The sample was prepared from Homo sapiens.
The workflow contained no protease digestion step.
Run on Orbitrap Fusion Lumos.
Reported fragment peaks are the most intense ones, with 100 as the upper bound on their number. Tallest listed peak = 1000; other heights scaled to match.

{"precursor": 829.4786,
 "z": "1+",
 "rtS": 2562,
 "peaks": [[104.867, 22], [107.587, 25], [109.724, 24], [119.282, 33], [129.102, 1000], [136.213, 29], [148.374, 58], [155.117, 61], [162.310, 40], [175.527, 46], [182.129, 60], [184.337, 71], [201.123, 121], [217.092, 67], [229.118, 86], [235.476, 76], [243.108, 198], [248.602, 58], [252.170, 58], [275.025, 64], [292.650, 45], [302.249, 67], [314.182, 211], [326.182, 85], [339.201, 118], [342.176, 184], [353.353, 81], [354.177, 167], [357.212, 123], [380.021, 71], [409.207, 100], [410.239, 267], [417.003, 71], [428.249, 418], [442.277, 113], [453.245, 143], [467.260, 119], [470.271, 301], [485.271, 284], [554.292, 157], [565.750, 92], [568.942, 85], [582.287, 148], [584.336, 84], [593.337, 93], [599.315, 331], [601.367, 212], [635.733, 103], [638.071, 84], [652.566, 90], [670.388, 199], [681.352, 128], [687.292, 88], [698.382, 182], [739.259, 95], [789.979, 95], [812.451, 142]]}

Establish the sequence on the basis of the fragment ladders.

The precursor has m/z 829.4786 and charge 1+, which gives a neutral mass of 828.471 Da.

For the b series, read from the N-terminus and start from a proton (1.007):
b2 229.118: +228.111 = a gap that fits D + L/I, or E + V, or M + P (order open)
b3 357.212: +128.094 = K
b4 428.249: +71.037 = A
b5 485.271: +57.022 = G
b6 599.315: +114.044 = N
b7 698.382: +99.067 = V
The gap from the last b ion to the whole peptide (MH+, less water) is 113.09, which corresponds to L/I

These steps get as far as [228.111]KAGNVL, leaving the gaps open. L is written for L/I.

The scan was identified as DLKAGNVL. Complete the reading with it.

DL accounts for the 228.111 gap (calc. 228.111).
The whole peptide comes to 828.471 Da, against 828.471 measured.

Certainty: 99%
Fragment ions:
b4 428.249
b6 599.315
b5 485.271
b4-H2O 410.239
y6 601.367
a7 670.388
AGN internal 243.108
AGNV internal 342.176
b7 698.382
b6-NH3 582.287
precursor-NH3 812.451
b7-NH3 681.352
b3 357.212
a2 201.123
b5-H2O 467.260
b2 229.118
y6-NH3 584.336